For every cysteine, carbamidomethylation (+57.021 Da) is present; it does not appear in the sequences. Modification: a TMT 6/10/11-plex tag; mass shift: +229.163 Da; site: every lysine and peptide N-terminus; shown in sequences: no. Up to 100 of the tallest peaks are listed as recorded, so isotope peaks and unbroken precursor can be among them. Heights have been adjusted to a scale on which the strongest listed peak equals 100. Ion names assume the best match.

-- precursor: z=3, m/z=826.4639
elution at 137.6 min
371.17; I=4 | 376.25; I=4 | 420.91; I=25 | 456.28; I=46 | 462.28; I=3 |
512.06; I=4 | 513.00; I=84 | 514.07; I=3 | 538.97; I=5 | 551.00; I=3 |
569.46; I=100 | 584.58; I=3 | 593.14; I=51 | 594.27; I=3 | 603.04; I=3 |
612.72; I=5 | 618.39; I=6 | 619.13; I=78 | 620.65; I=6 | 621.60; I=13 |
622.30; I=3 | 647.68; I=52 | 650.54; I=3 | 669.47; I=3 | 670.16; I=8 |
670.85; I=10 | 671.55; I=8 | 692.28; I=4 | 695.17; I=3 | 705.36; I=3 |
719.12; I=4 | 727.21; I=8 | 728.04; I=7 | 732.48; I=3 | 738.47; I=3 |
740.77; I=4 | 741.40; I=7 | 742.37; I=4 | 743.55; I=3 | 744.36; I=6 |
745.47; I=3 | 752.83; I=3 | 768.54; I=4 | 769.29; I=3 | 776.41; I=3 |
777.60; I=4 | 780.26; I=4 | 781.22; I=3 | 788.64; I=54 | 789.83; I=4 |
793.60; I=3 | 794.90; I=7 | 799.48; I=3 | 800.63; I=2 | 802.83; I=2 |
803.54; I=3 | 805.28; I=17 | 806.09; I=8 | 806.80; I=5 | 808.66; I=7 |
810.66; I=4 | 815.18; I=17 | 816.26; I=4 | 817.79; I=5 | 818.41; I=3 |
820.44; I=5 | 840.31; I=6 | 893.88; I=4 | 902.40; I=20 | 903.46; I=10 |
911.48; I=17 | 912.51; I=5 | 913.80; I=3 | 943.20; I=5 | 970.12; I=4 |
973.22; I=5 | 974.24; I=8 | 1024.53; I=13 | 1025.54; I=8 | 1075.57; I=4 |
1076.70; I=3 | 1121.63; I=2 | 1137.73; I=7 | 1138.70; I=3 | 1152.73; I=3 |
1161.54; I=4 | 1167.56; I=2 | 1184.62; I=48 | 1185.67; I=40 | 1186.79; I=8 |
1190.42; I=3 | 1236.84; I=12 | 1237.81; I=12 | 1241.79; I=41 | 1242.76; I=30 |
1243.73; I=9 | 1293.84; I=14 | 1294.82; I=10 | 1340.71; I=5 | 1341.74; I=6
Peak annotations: 462.28 (y4) | 593.14 (y5 +M) | 692.28 (y6 +V) | 805.28 (y7 +I) | 902.40 (y8 +P) | 1184.62 (y11 +PNA) | 1241.79 (y12 +G) | 621.60 (y12++) | 1340.71 (y13 +V) | 670.85 (y13++) | 727.21 (y14++ +L) | 741.40 (b7) | 420.91 (b8++ +V) | 911.48 (b9 +A) | 456.28 (b9++) | 1024.53 (b10 +I) | 513.00 (b10++) | 1137.73 (b11 +L) | 569.46 (b11++) | 1236.84 (b12 +V) | 619.13 (b12++) | 1293.84 (b13 +G) | 647.68 (b13++) | 788.64 (b16++ +PNA) | 594.27 (y5 isotope) | 742.37 (b7 isotope) | 806.09 (y7 isotope) | 903.46 (y8 isotope) | 912.51 (b9 isotope) | 1138.70 (b11 isotope) | 1185.67 (y11 isotope) | 1242.76 (y12 isotope) | 1294.82 (b13 isotope)
Best candidate: PTGGAGAVAILVGPNAPIVMEGTR - 99%
Bond coverage: 12 of 23 | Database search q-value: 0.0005 | Protein: Hydroxymethylglutaryl-CoA synthase (PAPYR_616, A0ABQ8UVY4) | Organism: Paratrimastix pyriformis | Observed mass: 2476.370 Da

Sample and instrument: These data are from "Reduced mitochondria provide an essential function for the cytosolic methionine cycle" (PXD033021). Species of origin: Paratrimastix pyriformis. Sample details: material: cells; tmt channels: differential centrifugation subcellular fractions (LOPIT). The proteins had been digested by trypsin. The fragmentation method was CID, and the measurements were made on Orbitrap Fusion. Fragment m/z values are accurate only to about 0.5.